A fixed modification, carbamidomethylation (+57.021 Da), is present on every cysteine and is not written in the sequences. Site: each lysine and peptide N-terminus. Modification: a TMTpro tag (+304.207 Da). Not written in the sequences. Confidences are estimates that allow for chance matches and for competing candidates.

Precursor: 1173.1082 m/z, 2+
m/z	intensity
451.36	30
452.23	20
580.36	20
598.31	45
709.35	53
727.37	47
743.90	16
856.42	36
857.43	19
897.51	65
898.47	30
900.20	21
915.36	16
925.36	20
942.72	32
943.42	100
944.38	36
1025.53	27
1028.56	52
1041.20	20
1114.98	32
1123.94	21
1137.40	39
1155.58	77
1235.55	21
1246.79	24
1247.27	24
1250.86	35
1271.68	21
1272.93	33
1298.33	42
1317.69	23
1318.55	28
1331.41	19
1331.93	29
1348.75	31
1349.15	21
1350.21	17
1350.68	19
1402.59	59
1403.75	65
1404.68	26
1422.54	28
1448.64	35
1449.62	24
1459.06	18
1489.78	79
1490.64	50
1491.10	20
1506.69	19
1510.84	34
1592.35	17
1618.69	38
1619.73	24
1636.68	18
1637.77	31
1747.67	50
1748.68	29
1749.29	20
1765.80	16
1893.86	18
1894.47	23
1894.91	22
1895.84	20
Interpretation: FQEFSPNYMGLEFK (confidence 99%)
Mods: only the fixed ones
Molecular formula: C98[13C]14H163N19[15N]4O29S
Error: -1.7 ppm
Matched intensity: 53%
Bond coverage: 10 of 13
Assigned peaks: 451.36 is y1 | 452.23 is b1 | 580.36 is b2 or y2-H2O | 598.31 is y2 | 709.35 is b3 | 727.37 is y3 | 856.42 is b4 | 857.43 is b4 13C | 897.51 is y5 | 898.47 is y5 13C | 915.36 is a5 | 925.36 is b5-H2O | 943.42 is b5 | 944.38 is b5 13C | 1028.56 is y6 | 1317.69 is b8 | 1402.59 is y9 | 1403.75 is y9 13C | 1448.64 is b9 | 1449.62 is b9 13C | 1489.78 is y10 | 1490.64 is y10 13C | 1618.69 is b11 | 1636.68 is y11 | 1747.67 is b12 | 1748.68 is b12 13C | 1765.80 is y12 | 1893.86 is y13

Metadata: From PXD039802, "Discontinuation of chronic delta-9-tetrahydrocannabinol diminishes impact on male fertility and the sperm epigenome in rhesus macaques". The material is from Macaca mulatta. Experimental condition: run type: fraction series; material: seminal fluid; mixed conditions: pre-THC, moderate THC, heavy THC and post-discontinuation samples plus pooled reference. The sample was digested using trypsin. The measurements were made on Orbitrap Fusion. Fragment tolerance: 0.5 m/z.